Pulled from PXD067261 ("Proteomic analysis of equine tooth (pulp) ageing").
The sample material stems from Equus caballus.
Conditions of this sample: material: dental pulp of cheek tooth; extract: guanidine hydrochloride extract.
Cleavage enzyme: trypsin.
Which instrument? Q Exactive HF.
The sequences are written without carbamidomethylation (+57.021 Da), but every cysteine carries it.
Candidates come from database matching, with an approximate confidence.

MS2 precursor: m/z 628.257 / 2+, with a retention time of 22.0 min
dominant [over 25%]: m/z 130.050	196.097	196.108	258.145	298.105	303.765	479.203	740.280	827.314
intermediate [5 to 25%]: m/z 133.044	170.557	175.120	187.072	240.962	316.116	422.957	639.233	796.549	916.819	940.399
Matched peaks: 827.314 = y7+ | 740.280 = y6+ | 298.105 = b3-H2O+ | 479.203 = y4+ | 940.399 = y8+ | 316.116 = b3+ | 187.072 = b2+ | 639.233 = y5+ | 133.044 = immonium C(cam) | 175.120 = y1+
Plausible peptides:
  EGELSTCGCSR	99%
Mods: only the fixed ones
Matched intensity: 42%
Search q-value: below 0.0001
Neutral mass: 1254.499 Da
Residues whose order the peaks leave open: E1-G2, G8-S10